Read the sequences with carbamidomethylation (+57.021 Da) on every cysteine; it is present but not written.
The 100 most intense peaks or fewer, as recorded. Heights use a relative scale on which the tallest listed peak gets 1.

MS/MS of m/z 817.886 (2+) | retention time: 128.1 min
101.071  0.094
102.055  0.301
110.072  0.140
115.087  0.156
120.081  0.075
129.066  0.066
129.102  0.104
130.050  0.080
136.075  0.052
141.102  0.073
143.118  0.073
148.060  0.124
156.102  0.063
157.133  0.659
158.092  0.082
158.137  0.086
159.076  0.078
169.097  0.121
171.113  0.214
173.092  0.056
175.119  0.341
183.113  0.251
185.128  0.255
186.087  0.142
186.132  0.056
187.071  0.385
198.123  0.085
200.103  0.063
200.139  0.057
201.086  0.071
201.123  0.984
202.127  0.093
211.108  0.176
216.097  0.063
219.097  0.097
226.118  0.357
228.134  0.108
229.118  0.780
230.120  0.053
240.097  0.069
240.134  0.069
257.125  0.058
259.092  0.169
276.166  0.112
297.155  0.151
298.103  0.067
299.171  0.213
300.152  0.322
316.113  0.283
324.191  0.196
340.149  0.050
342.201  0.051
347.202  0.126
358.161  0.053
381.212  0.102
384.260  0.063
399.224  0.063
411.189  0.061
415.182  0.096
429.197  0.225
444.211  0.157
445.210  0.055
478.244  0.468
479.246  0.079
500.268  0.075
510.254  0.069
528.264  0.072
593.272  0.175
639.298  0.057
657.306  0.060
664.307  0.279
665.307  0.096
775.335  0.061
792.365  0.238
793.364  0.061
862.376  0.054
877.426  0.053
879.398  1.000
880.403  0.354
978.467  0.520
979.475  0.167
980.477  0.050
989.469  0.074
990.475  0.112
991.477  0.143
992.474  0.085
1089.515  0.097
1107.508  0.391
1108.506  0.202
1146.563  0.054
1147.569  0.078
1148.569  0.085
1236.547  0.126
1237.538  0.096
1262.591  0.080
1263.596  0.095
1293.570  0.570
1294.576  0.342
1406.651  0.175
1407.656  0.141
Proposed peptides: {"EVLGEEVSQADMATR": "almost certain, 99%"}
Molecular formula: C66H111N19O27S; Theoretical neutral mass: 1633.7618 Da; Matched intensity: 70%; From protein: Ribonucleoside-diphosphate reductase (L490_4198, A0ABR4RHX3); Protein positions: 239-253; Organism: Bordetella bronchiseptica; Observed mass: 1633.757 Da; Order not shown by the fragments: E1-V2
Peak identities:
y1	175.119
y2	276.166
y3	347.202
y4	478.244
y5	593.272
y6	664.307
y7	792.365
y8	879.398
y9	978.467
y10	1107.508
y11	1236.547
y12	1293.570
y13	1406.651
b2	229.118
b3	342.201
b4	399.224
b5	528.264
b6	657.306
y1-NH3	158.092
y7-NH3	775.335
y8-NH3	862.376
b2-H2O	211.108
b3-H2O	324.191
b4-H2O	381.212
b5-H2O	510.254
b6-H2O	639.298
a1	102.055
a2	201.123
a5	500.268
int(LG-CO)	143.118
int(GE-CO)	159.076
int(LG)	171.113
int(AT)	173.092
int(GE)	187.071
int(QA)	200.103
int(SQ)	216.097
int(EE)	259.092
int(GEE-H2O)	298.103
int(LGE)	300.152
int(GEE)	316.113
int(EEV-H2O)	340.149
int(EEV)	358.161
int(GEEV)	415.182
int(LGEE)	429.197
int(EVSQ)	444.211
immonium Q	101.071
a2 13C	202.127
b2 13C	230.120
int(EVSQ) 13C	445.210
y4 13C	479.246
y6 13C	665.307
y7 13C	793.364
y8 13C	880.403
y9 13C	979.475
y9 13C2	980.477
y10 13C	1108.506
y12 13C	1294.576
y13 13C	1407.656

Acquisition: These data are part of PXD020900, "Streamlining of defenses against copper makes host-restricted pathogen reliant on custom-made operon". The sample was taken from Bordetella bronchiseptica. The sample: material: cells; medium: Stainer-Scholte medium. Protease for the digest: trypsin. Data acquired on Q Exactive.